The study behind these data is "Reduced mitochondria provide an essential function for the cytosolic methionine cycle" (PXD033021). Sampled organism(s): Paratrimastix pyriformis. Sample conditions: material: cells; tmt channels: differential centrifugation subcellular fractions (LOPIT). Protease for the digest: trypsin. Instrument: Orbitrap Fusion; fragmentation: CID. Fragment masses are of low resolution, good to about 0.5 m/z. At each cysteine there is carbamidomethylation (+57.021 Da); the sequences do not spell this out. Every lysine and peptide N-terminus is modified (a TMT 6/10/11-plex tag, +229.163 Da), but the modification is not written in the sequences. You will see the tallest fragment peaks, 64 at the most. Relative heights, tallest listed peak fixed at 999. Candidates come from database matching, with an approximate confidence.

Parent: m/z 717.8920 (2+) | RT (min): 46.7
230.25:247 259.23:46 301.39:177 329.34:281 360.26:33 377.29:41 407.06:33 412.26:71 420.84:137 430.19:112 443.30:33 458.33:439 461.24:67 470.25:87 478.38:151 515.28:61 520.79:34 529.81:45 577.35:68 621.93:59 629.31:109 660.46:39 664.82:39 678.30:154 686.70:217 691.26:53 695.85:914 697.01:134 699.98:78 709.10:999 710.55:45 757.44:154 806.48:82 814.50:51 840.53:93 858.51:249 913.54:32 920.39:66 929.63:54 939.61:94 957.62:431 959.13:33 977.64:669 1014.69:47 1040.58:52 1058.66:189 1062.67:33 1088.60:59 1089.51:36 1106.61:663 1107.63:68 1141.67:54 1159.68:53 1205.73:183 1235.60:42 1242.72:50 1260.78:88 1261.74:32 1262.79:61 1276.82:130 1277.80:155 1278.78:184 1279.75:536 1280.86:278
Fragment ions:
259.23 → y2-NH3
301.39 → a1
329.34 → b1
360.26 → y3-NH3
377.29 → y3
458.33 → b2
478.38 → y4
515.28 → b3
577.35 → y5
629.31 → b4
660.46 → y6-H2O
678.30 → y6
709.10 → precursor-H2O²⁺
757.44 → b5
806.48 → y7
840.53 → b6-H2O
858.51 → b6
920.39 → y8
929.63 → a7
939.61 → b7-H2O
957.62 → b7
977.64 → y9
1040.58 → b8-H2O
1058.66 → b8
1088.60 → y10-H2O
1106.61 → y10
1107.63 → y10+i
1141.67 → b9-H2O
1159.68 → b9
1242.72 → b10-H2O
1260.78 → b10
1261.74 → b10+i
Call: VEGNQTVTTTR
Reliability: confident
Also possible: none
Precursor error: +1.2 ppm
Intensity explained: 58%
Cleavages seen: 10 of 10
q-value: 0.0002
Source protein: Duf1000 Domain of Thioredoxin-Li 1 (PAPYR_4076, A0ABQ8UNG1)
Species: Paratrimastix pyriformis
Measured neutral mass: 1433.769 Da